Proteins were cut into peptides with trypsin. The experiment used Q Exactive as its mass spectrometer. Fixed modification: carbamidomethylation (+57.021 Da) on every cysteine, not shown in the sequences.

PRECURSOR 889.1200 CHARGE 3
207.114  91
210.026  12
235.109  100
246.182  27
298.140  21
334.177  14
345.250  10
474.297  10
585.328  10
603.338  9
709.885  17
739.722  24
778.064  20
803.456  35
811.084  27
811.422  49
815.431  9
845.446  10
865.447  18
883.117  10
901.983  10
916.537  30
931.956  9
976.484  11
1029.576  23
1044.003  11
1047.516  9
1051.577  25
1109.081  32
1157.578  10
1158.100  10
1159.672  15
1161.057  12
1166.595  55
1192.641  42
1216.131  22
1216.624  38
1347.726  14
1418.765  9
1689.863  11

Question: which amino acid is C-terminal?
The residue is lysine (K).

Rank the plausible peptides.
AYVDN[Deamidated]GNKLAAEAGMDKLSLEEVVK - good, 95%

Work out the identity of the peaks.
246.182 -> y_2, 345.250 -> y_3, 474.297 -> y_4, 603.338 -> y_5, 803.456 -> y_7, 916.537 -> y_8, 1159.672 -> y_10, 1347.726 -> y_12, 1418.765 -> y_13, 709.885 -> y_13^2+, 845.446 -> y_16^2+, 901.983 -> y_17^2+, 1051.577 -> y_20^2+, 1109.081 -> y_21^2+, 1166.595 -> y_22^2+, 778.064 -> y_22^3+, 1216.131 -> y_23^2+, 811.084 -> y_23^3+, 865.447 -> y_24^3+, 235.109 -> b_2, 334.177 -> b_3, 976.484 -> b_9, 1047.516 -> b_10, 931.956 -> b_18^2+, 1161.057 -> b_22^2+, 585.328 -> y_5-18, 1157.578 -> y_22-18^2+, 207.114 -> a_2, 883.117 -> precursor-18^3+, 811.422 -> y_23^3+ iso1, 1216.624 -> y_23^2+ iso1